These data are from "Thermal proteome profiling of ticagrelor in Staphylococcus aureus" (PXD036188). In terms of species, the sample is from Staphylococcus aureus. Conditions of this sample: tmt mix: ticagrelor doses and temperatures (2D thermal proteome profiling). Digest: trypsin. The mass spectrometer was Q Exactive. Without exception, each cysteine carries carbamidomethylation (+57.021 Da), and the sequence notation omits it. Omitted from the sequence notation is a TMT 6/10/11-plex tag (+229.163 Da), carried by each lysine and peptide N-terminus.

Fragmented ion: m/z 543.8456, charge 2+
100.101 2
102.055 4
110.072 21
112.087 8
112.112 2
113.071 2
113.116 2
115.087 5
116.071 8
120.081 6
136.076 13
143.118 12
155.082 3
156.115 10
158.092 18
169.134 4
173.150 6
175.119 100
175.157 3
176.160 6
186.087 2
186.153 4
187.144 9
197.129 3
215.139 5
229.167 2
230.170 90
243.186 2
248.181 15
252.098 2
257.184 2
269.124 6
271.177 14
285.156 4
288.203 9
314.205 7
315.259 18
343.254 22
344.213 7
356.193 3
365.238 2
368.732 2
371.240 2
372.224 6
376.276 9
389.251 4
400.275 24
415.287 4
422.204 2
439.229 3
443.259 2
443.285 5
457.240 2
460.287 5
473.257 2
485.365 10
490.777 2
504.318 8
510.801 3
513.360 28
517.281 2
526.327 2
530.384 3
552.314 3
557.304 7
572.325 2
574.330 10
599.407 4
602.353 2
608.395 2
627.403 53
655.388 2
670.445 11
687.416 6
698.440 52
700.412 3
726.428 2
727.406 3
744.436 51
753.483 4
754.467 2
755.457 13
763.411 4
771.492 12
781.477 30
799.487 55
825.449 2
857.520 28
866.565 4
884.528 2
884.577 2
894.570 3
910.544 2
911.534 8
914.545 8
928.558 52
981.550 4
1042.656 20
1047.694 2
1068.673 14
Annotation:
112.087,immonium R-NH3
158.092,y(1)-NH3
175.119,y(1)
186.087,int(NA)
187.144,int(TI-CO)
197.129,int(TI-H2O)
215.139,int(TI)
230.170,tag ion
271.177,y(2)-NH3
285.156,int(GIN)
288.203,y(2)
315.259,a(1)
343.254,b(1)
344.213,y(6) 2+
356.193,int(GINA)
371.240,y(3)-H2O
372.224,y(3)-NH3
389.251,y(3)
400.275,b(2)
443.259,y(4)-NH3
460.287,y(4)
485.365,a(3)
513.360,b(3)
557.304,y(5)-NH3
574.330,y(5)
599.407,a(4)
627.403,b(4)
670.445,a(5)
687.416,y(6)
698.440,b(5)
726.428,y(7)-H2O
727.406,y(7)-NH3
744.436,y(7)
771.492,a(6)
781.477,b(6)-H2O
799.487,b(6)
Rank 1: LGINATIR
Chance of being right: 99%
PTMs: only the fixed ones | Molecular formula: C45[13C]4H88N13[15N]O13 | Calculated mass: 1085.6760 Da | Error: +0.6 ppm | Matched intensity: 64% | From protein: Probable dual-specificity RNA methyltransferase RlmN (rlmN, Q99UQ0) | Protein positions: 333-340 | Neutral mass: 1085.677 Da